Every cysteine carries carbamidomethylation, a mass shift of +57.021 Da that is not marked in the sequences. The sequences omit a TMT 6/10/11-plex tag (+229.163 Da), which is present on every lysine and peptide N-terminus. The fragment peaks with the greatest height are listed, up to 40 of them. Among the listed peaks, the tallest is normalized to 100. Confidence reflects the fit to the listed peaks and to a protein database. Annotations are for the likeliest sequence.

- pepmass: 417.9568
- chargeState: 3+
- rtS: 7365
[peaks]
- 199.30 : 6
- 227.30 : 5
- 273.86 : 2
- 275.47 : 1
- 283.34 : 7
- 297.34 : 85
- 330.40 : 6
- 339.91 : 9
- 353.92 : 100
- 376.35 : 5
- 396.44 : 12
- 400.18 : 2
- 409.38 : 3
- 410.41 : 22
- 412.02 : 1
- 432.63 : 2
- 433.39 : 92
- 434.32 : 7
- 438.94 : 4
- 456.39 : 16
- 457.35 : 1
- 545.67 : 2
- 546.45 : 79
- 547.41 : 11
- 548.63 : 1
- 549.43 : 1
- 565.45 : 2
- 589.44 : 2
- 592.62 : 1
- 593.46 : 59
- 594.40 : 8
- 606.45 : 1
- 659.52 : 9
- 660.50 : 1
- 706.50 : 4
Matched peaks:
y1+: 376.35
y2+: 433.39
y3+: 546.45
y3++: 273.86
y4+: 659.52
y4++: 330.40
b2+: 456.39
b3+: 593.46
b3++: 297.34
b4+: 706.50
b4++: 353.92
b5++: 410.41
b6++: 438.94
y2+ M+1: 434.32
b2+ M+1: 457.35
y3+ M+1: 547.41
b3+ M+1: 594.40
y4+ M+1: 660.50
Sequence: ILHLLGK
Probability: 99%
Elemental formula: C54[13C]8H108N12[15N]2O12
Precursor error: +0.4 ppm
Share of listed intensity explained: 90%
Bonds covered: 5 of 6
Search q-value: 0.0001
Precursor neutral mass: 1250.849 Da
Residues the ladder does not order: I1-L2

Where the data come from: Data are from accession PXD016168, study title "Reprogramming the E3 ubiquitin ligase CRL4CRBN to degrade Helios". Sample origin: Homo sapiens. The sample: run type: fraction series; strain: Jurkat; material: cells; health: T-cell acute lymphoblastic leukemia cell line; time: 4 hours; tmt channels: vehicle (DMSO) x3, ALV1 1 µM, ALV2 1 µM; fraction: 10. Proteolytic enzyme: trypsin. The mass spectrometer used was Orbitrap Fusion Lumos, with CID as the fragmentation method. Low-resolution MS/MS; allow 0.5 m/z on fragment masses.